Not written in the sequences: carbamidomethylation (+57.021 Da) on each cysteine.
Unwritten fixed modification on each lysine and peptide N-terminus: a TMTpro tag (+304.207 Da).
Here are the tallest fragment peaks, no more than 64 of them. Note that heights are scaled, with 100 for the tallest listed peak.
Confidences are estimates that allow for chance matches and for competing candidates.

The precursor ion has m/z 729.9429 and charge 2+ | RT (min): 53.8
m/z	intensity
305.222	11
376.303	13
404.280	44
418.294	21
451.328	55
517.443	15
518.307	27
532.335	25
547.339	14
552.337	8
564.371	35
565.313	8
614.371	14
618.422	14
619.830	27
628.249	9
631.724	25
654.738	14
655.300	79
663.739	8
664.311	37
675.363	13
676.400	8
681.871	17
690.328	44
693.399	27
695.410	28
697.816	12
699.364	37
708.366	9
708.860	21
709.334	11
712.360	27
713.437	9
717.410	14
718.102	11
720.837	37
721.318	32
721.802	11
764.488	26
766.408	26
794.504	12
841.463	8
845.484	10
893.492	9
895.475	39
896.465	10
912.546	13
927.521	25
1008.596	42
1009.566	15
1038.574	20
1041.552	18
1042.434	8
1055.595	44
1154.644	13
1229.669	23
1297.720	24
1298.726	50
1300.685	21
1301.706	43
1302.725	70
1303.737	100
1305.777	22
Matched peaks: [(451.33, "y1 +K"), (764.49, "y4 +AEL"), (927.52, "y5 +Y"), (1055.60, "y6 +Q"), (404.28, "b1 +V"), (532.34, "b2 +Q"), (695.41, "b3 +Y"), (766.41, "b4 +A"), (895.48, "b5 +E"), (1008.60, "b6 +L"), (676.40, "y3-NH3"), (1038.57, "y6-NH3"), (896.47, "b5 isotope")]
Candidate: VQYAELK
Assignment confidence: secure, 99%
PTMs: only the fixed ones | Molecular formula: C55[13C]14H113N11[15N]4O18 | Mass error: -1.8 ppm | Matched intensity: 25%

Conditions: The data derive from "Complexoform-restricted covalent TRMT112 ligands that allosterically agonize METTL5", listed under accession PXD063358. Organism(s): Homo sapiens. Sample conditions: strain: Ramos; material: cells; extract: streptavidin enrichment of probe-labelled proteins (protein-directed ABPP); method: TMT multiplex, MS3, Orbitrap; multiplexed conditions: DMSO or competitors FWG-1A, FWG-1B, FWG-2A, FWG-2B (50 µM, 3 h) followed by alkyne probes FWG-3A, FWG-3B, FWG-4A, FWG-4B (10 µM, 1 h); fraction: 07. Digested with trypsin. Fragmentation | CID.